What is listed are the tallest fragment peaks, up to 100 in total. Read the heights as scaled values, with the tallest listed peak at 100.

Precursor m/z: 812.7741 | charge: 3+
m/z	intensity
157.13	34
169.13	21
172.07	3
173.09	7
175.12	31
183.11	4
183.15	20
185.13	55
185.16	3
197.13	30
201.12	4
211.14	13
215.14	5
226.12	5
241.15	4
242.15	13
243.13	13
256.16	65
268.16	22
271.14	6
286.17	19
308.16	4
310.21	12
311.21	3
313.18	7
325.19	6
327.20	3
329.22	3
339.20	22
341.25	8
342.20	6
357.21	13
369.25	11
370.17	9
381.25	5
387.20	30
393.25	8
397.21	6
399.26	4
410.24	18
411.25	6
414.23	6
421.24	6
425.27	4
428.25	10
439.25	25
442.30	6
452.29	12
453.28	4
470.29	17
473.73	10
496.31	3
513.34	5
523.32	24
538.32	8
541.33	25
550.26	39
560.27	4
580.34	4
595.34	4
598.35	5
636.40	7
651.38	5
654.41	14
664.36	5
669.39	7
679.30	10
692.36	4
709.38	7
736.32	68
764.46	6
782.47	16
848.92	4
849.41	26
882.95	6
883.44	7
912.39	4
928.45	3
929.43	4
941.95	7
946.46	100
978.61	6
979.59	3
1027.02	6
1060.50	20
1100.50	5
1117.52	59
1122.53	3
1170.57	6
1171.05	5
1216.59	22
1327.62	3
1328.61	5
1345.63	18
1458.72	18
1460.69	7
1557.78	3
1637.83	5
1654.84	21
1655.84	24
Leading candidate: no reliable match
Neutral mass: 2435.300 Da

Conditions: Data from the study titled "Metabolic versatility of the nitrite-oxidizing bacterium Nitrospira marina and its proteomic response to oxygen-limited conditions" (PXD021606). The specimen is from Nitrospira marina Nb-295. The sample: strain: Nb-295; material: cells. Digestion: trypsin. Tandem mass spectra were obtained on Q Exactive.